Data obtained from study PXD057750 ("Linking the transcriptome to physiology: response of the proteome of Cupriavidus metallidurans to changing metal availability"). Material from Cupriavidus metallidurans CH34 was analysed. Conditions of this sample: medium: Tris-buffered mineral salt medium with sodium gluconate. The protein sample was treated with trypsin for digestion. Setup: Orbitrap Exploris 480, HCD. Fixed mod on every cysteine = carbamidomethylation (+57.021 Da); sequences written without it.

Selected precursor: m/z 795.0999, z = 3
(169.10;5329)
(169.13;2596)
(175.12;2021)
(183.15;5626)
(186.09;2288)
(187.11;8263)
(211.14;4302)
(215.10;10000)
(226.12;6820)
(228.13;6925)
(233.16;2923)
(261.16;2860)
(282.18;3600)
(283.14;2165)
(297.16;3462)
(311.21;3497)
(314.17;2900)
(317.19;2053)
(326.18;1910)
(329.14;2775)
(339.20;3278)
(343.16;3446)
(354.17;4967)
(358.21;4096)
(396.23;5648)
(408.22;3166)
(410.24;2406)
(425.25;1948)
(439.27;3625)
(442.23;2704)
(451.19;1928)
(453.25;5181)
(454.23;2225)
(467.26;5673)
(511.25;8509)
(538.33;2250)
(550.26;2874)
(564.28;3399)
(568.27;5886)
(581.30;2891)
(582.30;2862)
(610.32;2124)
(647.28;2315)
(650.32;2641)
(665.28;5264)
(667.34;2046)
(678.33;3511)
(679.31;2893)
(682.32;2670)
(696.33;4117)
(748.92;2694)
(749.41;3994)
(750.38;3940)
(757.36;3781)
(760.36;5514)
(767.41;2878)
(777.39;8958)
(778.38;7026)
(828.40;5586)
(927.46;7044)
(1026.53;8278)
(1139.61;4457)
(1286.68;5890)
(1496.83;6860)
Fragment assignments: y1 175.12, a2 187.11, b2 215.10, internal-GQP 283.14, b3 314.17, y3 317.19, internal-QPI 339.20, internal-PIF 358.21, internal-IGQP 396.23, b4 442.23, y14²⁺ 748.92, y7 757.36, y8 828.40, y9 927.46, y10 1026.53, y11 1139.61, y12 1286.68, y14 1496.83
Rank 1: DVVQFIGQPIFIVVATSHDAAR (firm)
Cleavages seen: 12 of 21 | Protein match: Xanthine dehydrogenase, subunit B (xdhB, Q1LPZ8)